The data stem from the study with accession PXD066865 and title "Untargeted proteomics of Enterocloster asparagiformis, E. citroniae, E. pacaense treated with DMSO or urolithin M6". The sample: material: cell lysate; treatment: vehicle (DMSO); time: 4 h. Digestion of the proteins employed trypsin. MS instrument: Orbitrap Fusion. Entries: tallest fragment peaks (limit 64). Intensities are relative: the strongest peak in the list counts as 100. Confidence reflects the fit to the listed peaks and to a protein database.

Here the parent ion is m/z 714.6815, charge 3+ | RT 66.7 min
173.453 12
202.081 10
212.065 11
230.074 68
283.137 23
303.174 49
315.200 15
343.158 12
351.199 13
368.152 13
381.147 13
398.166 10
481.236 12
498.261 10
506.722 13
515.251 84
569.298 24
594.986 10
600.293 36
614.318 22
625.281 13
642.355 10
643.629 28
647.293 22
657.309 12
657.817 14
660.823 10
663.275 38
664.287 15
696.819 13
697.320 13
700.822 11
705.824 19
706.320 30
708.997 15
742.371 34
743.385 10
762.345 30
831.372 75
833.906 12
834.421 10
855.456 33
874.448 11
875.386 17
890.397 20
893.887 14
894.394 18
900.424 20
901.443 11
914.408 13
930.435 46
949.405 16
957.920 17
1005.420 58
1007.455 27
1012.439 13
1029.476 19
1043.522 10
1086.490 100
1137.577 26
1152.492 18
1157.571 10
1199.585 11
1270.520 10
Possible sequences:
1. HQDPGQVQDPGQLQVPDQR, almost certain
Modified residues: none
Elemental formula: C89H140N30O32
Calculated monoisotopic mass: 2141.0250 Da
Share of listed intensity explained: 38%
Backbone bonds with an ion: 10 of 18
Peak labels: 515.251 y4+, 1005.420 b9+, 303.174 y2+, 930.435 y17-NH3++, 663.275 b6+, 742.371 y6+, 855.456 y7+, 762.345 b7+, 1137.577 y10+, 569.298 y10++, 283.137 internal PGQ, 614.318 y5+, 890.397 b8+, 708.997 precursor-NH3+++, 625.281 internal PGQVQD, 381.147 b3+, 700.822 b13++, 1270.520 b12-NH3+
Likely interfering peptide: DNIGEEEYKGFK/2 at m/z 714.84, with 230.074 b2+, 343.158 b3+, 351.199 y3+, 642.355 y5+, 1029.476 y8+, 1086.490 y9+, 1199.585 y10+